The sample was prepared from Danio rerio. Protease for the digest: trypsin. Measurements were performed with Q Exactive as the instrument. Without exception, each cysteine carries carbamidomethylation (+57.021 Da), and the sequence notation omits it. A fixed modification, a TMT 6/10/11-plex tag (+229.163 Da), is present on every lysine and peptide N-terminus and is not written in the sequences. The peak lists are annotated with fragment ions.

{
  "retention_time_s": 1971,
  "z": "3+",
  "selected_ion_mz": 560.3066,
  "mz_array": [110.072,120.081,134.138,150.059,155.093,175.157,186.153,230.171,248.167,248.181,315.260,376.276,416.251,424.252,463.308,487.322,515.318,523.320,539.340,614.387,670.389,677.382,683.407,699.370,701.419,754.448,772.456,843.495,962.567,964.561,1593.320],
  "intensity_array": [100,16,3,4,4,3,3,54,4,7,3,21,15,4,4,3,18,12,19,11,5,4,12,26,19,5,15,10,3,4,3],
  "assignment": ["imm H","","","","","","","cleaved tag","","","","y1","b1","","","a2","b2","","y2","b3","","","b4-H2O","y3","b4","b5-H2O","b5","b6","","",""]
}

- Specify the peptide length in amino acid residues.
  Residue count: 10.

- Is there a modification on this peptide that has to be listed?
  No, nothing to report.

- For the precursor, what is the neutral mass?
  1677.898 Da, i.e. (m/z − 1.00728) × 3.

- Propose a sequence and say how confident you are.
  * WVVSAAHCYK	99%

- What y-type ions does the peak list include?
  y1, y2 and y3.

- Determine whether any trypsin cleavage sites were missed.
  It has none.

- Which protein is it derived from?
  Serine protease 1 (PRSS1, P00760, Bos taurus), residues 57 to 66 (not unique: other genes encoding it, 4).

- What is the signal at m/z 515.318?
  The peak at m/z 515.318 comes from b2, that is, the first 2 residues (WV), charge 1+.